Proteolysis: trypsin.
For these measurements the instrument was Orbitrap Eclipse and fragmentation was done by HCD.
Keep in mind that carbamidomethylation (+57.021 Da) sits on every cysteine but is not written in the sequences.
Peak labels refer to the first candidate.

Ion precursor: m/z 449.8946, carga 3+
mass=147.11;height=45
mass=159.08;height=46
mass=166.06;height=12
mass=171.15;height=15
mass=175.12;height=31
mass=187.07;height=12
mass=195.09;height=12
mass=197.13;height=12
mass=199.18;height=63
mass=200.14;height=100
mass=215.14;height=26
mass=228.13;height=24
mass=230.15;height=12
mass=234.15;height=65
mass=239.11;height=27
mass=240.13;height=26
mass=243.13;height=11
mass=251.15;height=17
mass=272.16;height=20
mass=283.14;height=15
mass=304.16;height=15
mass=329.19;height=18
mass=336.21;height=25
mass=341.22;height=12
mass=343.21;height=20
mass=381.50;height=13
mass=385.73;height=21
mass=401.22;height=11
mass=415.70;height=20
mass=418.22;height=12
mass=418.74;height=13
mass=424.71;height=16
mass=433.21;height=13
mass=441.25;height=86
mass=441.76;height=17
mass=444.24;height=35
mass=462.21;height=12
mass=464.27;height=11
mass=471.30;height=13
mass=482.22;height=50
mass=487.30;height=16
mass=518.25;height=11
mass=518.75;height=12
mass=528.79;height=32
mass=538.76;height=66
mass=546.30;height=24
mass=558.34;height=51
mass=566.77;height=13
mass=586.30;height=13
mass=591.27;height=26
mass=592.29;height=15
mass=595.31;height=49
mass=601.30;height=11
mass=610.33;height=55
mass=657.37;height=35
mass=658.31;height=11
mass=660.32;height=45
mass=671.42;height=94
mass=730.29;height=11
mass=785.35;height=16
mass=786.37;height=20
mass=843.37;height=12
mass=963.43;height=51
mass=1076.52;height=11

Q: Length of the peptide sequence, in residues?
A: Number of residues: 12.

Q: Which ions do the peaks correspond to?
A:
y1 147.11
b2 159.08
y2 234.15
b3 272.16
y7-H2O++ 415.70
y7++ 424.71
y8++ 482.22
y9++ 538.76
y10-H2O++ 586.30
y5 591.27
b11-H2O++ 592.29
y10++ 595.31
y8 963.43
y9 1076.52

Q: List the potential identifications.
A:
1. SALIDEKNQDSK: confident

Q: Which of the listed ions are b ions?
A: b2 and b3.

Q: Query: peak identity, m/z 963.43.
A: m/z 963.43 = y8; the last 8 residues (DEKNQDSK), charge 1+.